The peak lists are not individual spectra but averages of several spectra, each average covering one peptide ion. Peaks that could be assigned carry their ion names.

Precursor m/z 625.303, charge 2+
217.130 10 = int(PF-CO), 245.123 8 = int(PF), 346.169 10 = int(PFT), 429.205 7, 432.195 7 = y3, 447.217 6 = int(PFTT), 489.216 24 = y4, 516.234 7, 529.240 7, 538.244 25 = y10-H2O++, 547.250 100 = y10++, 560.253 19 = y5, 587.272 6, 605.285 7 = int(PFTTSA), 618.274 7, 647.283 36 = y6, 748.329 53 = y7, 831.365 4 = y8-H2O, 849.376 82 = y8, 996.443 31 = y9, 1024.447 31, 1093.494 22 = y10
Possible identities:
* GVPFTTSAGPC(cam)R (prob. 99%)
Modified residues: carbamidomethylation on C11
Calculated monoisotopic mass: 1248.5921 Da
Intensity explained: 87%
Order not shown by the fragments: G1-V2, P10-R12

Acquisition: The sample material stems from Zea mays. Note that fragmentation was by CID.